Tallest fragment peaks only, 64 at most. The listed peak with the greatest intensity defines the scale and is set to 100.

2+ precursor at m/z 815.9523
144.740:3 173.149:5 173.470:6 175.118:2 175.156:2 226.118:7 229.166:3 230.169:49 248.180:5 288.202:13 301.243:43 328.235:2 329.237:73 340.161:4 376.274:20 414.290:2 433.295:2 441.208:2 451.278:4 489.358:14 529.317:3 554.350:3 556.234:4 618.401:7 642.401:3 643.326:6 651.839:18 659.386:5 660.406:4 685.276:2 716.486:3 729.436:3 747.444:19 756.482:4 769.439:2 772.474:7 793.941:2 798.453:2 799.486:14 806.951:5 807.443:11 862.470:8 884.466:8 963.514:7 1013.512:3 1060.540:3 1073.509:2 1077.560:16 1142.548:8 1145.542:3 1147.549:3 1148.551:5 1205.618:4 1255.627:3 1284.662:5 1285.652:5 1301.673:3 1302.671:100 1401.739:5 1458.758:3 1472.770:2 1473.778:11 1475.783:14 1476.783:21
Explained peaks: 226.12 int(PQ), 230.17 tag ion, 301.24 a1, 329.24 b1, 340.16 int(PQN), 376.27 y1, 441.21 int(PQNT), 489.36 y2, 554.35 b3, 556.23 int(PQNTD), 618.40 y3, 643.33 y9-NH3²⁺, 651.84 y9²⁺, 685.28 int(PQNTDE), 729.44 y4-H2O, 747.44 y4, 769.44 b5, 806.95 p-H2O²⁺, 807.44 p-NH3²⁺, 862.47 y5, 884.47 b6, 963.51 y6, 1013.51 b7, 1060.54 y7-NH3, 1077.56 y7, 1142.55 b8, 1205.62 y8, 1255.63 b9, 1284.66 y9-H2O, 1285.65 y9-NH3, 1302.67 y9
Proposed sequence: (+229.16)-VPQNTDEELK(+229.16)
How sure: confident
Explained intensity: 73%; Bond coverage: 9 of 9; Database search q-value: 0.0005; Measured neutral mass: 1629.890 Da; Residues whose order the peaks leave open: none

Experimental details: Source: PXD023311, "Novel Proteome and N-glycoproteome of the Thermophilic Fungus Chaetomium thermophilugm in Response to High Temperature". The sample material stems from Thermochaetoides thermophila. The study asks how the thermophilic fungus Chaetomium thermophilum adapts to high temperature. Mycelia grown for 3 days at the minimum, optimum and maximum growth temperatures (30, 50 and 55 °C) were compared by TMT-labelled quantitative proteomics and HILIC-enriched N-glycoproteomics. Experimental condition: strain: CGMCC 3.17990; material: mycelium; medium: CCM medium; time: 3 days growth; temperature: 30, 50 and 55 °C mixed in one TMT set; fraction: 5. Digestion of the proteins employed trypsin. Fragmentation was carried out by HCD, with Q Exactive Plus as the instrument.